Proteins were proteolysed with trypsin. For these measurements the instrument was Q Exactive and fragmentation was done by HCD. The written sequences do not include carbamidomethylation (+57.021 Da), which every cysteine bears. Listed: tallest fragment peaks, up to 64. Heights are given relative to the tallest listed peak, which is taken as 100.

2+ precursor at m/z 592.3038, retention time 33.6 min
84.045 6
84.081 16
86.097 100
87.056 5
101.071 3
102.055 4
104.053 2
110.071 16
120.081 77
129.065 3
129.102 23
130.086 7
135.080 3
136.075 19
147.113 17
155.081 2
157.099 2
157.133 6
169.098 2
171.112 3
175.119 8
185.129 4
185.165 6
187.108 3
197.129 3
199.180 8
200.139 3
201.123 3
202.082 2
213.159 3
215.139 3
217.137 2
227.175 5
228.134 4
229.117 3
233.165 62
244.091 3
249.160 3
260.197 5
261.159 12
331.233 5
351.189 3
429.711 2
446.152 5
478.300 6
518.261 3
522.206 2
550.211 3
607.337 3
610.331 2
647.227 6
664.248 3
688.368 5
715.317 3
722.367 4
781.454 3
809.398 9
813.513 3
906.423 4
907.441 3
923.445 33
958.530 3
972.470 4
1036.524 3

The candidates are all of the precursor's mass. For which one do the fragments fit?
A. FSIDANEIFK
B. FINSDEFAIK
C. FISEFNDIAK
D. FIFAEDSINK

Candidate B.

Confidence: 0.99
Peak labels:
ion	m/z
y1	147.11
y2	260.20
y3	331.23
y4	478.30
y5	607.34
y6	722.37
y7	809.40
y8	923.45
y9	1036.52
b2	261.16
y1-H2O	129.10
y1-NH3	130.09
y8-NH3	906.42
a2	233.17
internal AI-CO	157.13
internal AI	185.13
internal IN-CO	200.14
internal NS	202.08
internal IN	228.13
internal NSDE	446.15
imm E-H2O	84.05
imm K-NH3	84.08
imm L/I	86.10
imm N	87.06
imm E	102.06
imm F	120.08